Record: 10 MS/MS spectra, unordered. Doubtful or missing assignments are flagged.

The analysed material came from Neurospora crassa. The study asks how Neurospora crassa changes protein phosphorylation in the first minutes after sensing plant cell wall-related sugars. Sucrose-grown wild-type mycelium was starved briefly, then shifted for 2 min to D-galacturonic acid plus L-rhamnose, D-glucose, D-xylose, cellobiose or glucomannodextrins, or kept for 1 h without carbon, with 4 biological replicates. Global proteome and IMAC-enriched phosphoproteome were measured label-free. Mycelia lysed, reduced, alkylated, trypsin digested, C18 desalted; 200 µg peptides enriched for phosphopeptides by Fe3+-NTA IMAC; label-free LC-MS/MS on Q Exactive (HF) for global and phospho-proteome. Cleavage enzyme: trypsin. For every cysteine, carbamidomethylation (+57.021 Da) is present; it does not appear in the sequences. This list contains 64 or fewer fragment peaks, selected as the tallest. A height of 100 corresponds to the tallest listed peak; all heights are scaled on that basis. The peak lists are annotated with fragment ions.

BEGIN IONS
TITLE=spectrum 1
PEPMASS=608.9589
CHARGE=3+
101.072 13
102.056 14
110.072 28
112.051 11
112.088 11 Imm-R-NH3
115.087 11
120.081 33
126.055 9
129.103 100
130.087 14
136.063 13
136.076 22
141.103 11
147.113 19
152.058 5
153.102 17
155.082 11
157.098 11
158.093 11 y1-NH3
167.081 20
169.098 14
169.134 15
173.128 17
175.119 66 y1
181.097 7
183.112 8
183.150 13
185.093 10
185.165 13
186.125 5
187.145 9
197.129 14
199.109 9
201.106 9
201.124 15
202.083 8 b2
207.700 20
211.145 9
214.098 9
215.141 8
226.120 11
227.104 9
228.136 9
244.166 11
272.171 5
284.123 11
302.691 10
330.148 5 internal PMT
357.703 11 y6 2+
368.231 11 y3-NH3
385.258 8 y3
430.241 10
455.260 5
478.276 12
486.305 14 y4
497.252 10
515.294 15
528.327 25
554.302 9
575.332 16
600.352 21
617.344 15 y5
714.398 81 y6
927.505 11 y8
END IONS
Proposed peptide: SNSKSNS[Phospho]INVPMTPIR [45%] / SNSKS[Phospho]NSINVPMTPIR [20%] / SNS[Phospho]KSNSINVPMTPIR [20%]
The fragments leave the site open.
Protein match: Calcium-transporting ATPase (nca-2, Q1K6I5) | Protein's organism: Neurospora crassa

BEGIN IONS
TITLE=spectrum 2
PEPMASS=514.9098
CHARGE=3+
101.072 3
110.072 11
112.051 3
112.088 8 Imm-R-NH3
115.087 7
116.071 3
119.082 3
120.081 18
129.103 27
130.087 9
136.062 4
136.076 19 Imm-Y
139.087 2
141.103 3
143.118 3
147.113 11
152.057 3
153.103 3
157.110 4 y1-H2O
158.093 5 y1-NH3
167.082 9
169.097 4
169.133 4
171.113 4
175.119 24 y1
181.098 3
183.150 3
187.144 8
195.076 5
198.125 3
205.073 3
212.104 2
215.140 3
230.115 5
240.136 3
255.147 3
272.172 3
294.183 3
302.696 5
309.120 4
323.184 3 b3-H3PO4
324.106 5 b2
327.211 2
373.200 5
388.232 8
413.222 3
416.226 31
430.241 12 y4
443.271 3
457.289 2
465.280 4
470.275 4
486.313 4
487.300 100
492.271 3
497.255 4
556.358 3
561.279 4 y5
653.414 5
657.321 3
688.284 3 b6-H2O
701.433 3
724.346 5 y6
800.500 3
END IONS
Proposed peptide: RS[Phospho]PPSTIYMPASR [95%]
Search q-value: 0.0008 | Protein match: Sulfate transporter (NCU02632, Q7SDH8) | Protein's organism: Neurospora crassa

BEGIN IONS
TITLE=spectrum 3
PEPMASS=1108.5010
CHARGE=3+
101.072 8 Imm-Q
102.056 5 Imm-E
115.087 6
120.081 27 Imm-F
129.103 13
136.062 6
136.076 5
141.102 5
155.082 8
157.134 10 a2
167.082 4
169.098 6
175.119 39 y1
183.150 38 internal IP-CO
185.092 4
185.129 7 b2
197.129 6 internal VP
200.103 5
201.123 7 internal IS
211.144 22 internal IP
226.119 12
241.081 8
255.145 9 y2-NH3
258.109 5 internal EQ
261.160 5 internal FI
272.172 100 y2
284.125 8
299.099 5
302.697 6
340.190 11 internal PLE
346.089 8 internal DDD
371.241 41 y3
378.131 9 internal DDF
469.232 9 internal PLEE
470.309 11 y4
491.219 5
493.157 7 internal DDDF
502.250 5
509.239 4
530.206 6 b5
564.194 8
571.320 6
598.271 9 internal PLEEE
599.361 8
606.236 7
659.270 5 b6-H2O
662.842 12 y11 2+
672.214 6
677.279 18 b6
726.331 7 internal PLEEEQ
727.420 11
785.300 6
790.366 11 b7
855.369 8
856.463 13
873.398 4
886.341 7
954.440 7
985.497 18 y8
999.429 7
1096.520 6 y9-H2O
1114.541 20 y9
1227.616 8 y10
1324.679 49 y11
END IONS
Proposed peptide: AIDDDFILT[Phospho]ISDNEEDIPLEEEQEVVPR [60%] / AIDDDFILTIS[Phospho]DNEEDIPLEEEQEVVPR [30%]
The fragments leave the site open.
Protein match: ATP-dependent RNA helicase drs1 (drh-11, P0C2N8) | Protein's organism: Neurospora crassa

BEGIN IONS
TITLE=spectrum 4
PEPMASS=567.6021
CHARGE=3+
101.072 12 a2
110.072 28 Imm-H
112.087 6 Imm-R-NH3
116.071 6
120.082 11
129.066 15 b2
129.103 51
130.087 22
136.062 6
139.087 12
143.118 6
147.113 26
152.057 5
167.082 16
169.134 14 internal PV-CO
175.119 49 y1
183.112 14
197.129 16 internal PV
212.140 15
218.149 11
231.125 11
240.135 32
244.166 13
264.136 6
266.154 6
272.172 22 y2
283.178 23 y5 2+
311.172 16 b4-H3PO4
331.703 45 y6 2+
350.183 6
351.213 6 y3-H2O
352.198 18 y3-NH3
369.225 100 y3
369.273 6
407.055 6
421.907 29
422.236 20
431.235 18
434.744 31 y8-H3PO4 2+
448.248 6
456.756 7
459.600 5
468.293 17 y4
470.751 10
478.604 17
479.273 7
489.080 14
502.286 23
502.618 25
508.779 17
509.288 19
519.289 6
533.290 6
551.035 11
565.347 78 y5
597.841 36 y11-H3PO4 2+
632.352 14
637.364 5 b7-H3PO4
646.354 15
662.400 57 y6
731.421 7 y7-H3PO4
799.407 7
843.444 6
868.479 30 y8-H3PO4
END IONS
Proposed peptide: AGLS[Phospho]PTKHS[Phospho]PPVPPR [99%]
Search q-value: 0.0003 | Protein match: Zinc finger PHD-type domain-containing protein (NCU09388, Q7SCV6) | Protein's organism: Neurospora crassa

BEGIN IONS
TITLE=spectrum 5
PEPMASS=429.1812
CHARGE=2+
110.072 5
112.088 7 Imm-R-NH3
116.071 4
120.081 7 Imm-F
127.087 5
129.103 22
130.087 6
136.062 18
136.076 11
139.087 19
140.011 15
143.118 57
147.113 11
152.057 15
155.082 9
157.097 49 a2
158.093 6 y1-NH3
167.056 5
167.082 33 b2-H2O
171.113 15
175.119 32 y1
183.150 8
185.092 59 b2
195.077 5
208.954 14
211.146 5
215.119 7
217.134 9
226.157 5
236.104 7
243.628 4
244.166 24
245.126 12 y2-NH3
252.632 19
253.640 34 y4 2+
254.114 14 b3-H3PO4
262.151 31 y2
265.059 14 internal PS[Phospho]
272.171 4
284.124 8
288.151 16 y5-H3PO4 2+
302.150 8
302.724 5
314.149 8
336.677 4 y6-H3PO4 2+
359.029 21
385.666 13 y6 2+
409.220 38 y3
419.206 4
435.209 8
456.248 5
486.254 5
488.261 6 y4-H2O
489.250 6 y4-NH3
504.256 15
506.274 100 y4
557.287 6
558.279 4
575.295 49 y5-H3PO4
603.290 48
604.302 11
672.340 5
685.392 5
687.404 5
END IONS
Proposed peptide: SPS[Phospho]PFSR [99%]
Protein match: PH domain-containing protein (NCU00935, Q7SFB2) | Protein's organism: Neurospora crassa

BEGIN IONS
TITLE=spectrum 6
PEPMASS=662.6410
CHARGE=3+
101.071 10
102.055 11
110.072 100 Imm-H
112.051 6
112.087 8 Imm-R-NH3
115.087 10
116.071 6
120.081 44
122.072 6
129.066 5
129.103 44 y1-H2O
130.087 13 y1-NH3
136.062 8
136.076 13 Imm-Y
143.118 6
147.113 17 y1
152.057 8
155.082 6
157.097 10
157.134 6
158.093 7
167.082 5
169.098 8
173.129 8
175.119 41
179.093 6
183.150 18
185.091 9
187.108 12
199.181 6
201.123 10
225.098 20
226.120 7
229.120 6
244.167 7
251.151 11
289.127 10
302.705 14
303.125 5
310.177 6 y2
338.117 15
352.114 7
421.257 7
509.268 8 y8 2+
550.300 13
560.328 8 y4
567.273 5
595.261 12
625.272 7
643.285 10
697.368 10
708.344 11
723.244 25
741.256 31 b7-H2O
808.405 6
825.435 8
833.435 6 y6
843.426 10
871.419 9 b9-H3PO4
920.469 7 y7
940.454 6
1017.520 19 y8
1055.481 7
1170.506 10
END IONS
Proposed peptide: RSSSSSS[Phospho]PIPSSWHLYK [30%] / RSSS[Phospho]SSSPIPSSWHLYK [15%] / RSS[Phospho]SSSSPIPSSWHLYK [15%] / RS[Phospho]SSSSSPIPSSWHLYK [15%]
The fragments leave the site open.

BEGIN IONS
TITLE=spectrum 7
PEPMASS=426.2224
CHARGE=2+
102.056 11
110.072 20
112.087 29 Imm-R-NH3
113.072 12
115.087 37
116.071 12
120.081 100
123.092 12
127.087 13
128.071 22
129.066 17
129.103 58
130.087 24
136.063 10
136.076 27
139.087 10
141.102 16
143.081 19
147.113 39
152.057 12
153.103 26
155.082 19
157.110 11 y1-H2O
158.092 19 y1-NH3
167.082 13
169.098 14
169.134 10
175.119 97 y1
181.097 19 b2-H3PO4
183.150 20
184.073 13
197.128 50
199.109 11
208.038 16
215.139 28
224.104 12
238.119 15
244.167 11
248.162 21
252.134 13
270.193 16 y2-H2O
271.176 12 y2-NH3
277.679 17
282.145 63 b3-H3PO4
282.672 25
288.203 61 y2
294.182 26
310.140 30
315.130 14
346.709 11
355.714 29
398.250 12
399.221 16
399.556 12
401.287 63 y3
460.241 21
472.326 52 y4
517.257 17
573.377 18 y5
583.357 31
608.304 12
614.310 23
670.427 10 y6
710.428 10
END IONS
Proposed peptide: T[Phospho]PTALLR [99%]
Protein match: Nuclear rim protein 1 (NCU04386, Q7RZ86) | Protein's organism: Neurospora crassa

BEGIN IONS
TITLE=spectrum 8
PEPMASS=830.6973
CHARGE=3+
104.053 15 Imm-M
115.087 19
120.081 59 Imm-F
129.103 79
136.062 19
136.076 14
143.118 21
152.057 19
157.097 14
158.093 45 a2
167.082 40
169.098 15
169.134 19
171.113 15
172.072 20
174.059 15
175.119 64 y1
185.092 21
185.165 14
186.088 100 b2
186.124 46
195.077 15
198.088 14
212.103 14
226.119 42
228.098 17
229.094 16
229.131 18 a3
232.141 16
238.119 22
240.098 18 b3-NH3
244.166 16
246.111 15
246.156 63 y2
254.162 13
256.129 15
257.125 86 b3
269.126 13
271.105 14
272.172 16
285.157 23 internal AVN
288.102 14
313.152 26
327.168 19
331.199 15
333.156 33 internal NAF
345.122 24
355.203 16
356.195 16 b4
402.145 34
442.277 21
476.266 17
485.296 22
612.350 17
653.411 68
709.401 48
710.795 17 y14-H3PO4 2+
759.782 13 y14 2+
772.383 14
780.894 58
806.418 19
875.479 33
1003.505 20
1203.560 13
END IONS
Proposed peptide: NAAVNAFVGKPPSTSDGM[Oxidation]S[Phospho]MADAR [55%] / NAAVNAFVGKPPSTS[Phospho]DGM[Oxidation]SMADAR [20%] / NAAVNAFVGKPPST[Phospho]SDGM[Oxidation]SMADAR [5%] / NAAVNAFVGKPPS[Phospho]TSDGM[Oxidation]SMADAR [5%]
The fragments leave the site open.
Protein match: WSC-1 (wsc-1, V5IKT6) | Protein's organism: Neurospora crassa

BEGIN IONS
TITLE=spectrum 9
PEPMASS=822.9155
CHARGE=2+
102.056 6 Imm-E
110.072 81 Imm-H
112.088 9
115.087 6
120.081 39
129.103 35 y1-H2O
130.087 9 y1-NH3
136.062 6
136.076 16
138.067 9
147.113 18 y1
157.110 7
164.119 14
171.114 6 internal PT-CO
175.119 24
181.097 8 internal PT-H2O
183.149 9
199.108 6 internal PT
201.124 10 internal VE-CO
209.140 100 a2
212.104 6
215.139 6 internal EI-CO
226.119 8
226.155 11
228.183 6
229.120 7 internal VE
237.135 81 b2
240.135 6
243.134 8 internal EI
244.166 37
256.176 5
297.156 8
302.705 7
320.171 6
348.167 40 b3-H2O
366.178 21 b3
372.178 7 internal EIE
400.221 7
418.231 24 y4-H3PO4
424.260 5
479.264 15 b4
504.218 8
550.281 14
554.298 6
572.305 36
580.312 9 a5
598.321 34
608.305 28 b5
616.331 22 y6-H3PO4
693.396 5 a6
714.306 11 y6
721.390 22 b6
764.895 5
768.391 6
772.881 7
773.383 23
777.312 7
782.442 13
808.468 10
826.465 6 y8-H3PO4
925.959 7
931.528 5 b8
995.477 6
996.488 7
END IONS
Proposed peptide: HVEIEIPIPTS[Phospho]TTK [55%] / HVEIEIPIPTSTT[Phospho]K [20%] / HVEIEIPIPTST[Phospho]TK [15%] / HVEIEIPIPT[Phospho]STTK [5%]
The fragments leave the site open.
Protein match: U3 snoRNA associated (NCU07551, Q7S2Z8) | Protein's organism: Neurospora crassa

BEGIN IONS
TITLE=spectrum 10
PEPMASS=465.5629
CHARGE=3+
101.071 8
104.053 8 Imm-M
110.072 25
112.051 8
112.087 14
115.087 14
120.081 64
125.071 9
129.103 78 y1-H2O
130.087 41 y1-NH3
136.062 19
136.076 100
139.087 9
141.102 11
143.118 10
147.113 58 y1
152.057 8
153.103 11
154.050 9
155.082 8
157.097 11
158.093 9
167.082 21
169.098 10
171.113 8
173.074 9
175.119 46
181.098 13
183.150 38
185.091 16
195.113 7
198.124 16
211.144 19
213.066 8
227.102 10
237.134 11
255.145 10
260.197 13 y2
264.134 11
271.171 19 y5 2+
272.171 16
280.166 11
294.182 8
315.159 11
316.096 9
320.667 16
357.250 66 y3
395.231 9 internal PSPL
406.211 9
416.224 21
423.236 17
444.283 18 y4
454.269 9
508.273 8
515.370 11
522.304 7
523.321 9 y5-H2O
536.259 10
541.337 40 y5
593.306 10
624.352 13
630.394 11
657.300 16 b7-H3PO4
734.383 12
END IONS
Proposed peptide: S[Phospho]M[Oxidation]SKGPAVPSPLK [70%] / SM[Oxidation]S[Phospho]KGPAVPSPLK [30%]
The fragments leave the site open.
Protein match: Condensin complex subunit 2 (NCU02828, Q7SCS0) | Protein's organism: Neurospora crassa